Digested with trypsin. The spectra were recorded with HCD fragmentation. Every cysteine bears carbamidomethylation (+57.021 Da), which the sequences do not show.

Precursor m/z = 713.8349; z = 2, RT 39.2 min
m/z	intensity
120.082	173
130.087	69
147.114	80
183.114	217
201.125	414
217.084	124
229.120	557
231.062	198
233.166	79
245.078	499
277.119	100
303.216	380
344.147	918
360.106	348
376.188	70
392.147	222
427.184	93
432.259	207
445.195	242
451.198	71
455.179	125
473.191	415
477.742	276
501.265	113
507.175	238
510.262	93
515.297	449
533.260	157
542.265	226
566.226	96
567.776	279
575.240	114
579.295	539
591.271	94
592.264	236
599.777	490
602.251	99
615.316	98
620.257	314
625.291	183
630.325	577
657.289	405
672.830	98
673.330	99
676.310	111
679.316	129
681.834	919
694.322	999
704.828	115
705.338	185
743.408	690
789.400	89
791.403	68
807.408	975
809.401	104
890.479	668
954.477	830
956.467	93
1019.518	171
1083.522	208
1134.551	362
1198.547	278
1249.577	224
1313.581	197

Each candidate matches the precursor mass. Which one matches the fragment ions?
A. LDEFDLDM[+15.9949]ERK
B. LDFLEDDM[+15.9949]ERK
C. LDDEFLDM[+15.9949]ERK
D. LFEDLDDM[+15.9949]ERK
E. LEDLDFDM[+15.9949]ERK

LDDEFLDM[+15.9949]ERK, choice C. For the b and y ions, the match counts are 12 for A, 11 for B, 18 for C, 7 for D and 7 for E.

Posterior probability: 99%
Annotated peaks: 147.114: y1; 303.216: y2; 432.259: y3; 579.295: y4; 694.322: y5; 807.408: y6; 954.477: y7; 477.742: y7(2+); 1083.522: y8; 542.265: y8(2+); 1198.547: y9; 599.777: y9(2+); 1313.581: y10; 657.289: y10(2+); 229.120: b2; 344.147: b3; 473.191: b4; 620.257: b5; 130.087: y1-NH3; 515.297: y4-CH4SO; 630.325: y5-CH4SO; 676.310: y5-H2O; 743.408: y6-CH4SO; 789.400: y6-H2O; 890.479: y7-CH4SO; 1019.518: y8-CH4SO; 510.262: y8-CH4SO(2+); 533.260: y8-H2O(2+); 1134.551: y9-CH4SO; 567.776: y9-CH4SO(2+); 1249.577: y10-CH4SO; 625.291: y10-CH4SO(2+); 455.179: b4-H2O; 602.251: b5-H2O; 201.125: a2; 445.195: a4; 592.264: a5; 681.834: parent-CH4SO(2+); 704.828: parent-H2O(2+); 217.084: int(DE-CO); 231.062: int(DD); 245.078: int(DE); 277.119: int(EF); 360.106: int(DDE); 376.188: int(FLD); 392.147: int(DEF); 507.175: int(DDEF); 120.082: imm. F